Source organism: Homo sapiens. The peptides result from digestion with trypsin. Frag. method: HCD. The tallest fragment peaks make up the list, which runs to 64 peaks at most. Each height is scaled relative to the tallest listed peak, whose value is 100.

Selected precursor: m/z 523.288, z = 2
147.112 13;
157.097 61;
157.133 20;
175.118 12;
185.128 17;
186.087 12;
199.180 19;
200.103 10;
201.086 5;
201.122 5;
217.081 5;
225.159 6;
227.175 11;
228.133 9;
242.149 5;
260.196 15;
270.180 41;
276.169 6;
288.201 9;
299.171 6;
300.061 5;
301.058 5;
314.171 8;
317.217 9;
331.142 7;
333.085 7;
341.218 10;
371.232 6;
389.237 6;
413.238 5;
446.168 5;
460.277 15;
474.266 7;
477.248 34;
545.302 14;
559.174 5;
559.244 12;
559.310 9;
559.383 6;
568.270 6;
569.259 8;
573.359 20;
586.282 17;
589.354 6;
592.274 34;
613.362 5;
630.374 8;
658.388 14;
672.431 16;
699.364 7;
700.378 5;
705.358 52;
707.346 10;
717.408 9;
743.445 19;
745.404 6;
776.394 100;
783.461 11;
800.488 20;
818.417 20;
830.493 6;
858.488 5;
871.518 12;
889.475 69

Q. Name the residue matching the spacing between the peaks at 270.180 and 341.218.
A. Peak-to-peak difference 71.038; matches alanine (A), residue mass 71.037.

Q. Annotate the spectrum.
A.
y1	147.112
y2	260.196
y3	317.217
y4	477.248
y5	592.274
y6	705.358
y7	776.394
y8	889.475
b1	157.097
b2	270.180
b3	341.218
LA-CO internal	157.133
LA internal	185.128
C(+57.02)GL internal	331.142
DC(+57.02)G internal	333.085
LALD internal	413.238
LDC(+57.02)G internal	446.168

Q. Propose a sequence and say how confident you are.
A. (+43.01)-ILALDC(+57.02)GLK (99%)

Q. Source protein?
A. Multifunctional protein CAD (CAD, P27708), residues 178 to 186.

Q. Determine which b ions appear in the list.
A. b1, b2 and b3.

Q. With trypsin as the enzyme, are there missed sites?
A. No missed sites.

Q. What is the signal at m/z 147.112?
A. mz=147.112; ion=y1; description=the last residue (K), charge 1+